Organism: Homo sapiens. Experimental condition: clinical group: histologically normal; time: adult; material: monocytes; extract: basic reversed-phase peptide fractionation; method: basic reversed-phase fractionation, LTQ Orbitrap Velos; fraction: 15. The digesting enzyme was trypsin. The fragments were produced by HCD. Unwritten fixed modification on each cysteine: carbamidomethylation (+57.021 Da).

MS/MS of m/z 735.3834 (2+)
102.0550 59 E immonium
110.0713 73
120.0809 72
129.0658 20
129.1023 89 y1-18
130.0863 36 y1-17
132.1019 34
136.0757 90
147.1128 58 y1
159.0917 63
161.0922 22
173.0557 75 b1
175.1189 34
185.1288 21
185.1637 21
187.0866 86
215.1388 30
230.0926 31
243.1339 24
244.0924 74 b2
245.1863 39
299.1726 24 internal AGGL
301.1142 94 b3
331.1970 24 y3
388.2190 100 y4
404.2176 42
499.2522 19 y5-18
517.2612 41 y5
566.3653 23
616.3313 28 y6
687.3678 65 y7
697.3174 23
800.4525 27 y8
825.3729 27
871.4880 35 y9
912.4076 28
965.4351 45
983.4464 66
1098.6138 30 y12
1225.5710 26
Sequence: [Carbamyl]-EAGAGGLAIAVEGPSK (confidence 99%)
Modified residues: carbamylation on the N-terminus
Chemical formula: C62H104N18O23
Calculated monoisotopic mass: 1468.7522 Da
Intensity explained: 48%
Cleavages seen: 12 of 15
Species: Homo sapiens